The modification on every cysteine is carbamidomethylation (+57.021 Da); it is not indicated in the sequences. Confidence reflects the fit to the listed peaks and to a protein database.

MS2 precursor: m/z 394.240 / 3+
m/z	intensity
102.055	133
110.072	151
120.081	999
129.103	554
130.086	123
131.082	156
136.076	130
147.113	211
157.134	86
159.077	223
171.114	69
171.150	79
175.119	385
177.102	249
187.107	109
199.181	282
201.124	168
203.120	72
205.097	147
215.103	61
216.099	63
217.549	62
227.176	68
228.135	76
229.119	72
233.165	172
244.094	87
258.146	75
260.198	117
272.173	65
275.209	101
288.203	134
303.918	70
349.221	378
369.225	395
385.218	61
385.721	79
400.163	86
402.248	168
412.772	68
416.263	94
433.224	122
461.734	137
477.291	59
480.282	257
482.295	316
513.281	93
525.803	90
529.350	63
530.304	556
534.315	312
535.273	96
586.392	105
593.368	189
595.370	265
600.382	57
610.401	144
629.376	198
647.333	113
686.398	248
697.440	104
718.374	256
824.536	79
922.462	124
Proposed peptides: {"INETLKLPPR": "secure"}
Modified residues: none
Intensity explained: 17%
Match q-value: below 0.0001
Neutral mass: 1179.698 Da
Fragment matches:
Imm-E 102.06
y(1)+ 175.12
b(2)+ 228.14
y(2)+ 272.17
y(3)+ 369.23
y(7)++ 412.77
y(8)++ 477.29
y(9)-NH3++ 525.80
y(9)++ 534.32
y(5)+ 610.40
y(7)+ 824.54

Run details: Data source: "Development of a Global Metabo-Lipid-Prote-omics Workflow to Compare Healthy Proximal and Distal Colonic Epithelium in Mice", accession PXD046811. organism=Mus musculus. Conditions of this sample: genotype: wild type; health: healthy. Protease used: trypsin. The fragmentation method was HCD, and the measurements were made on Q Exactive HF-X.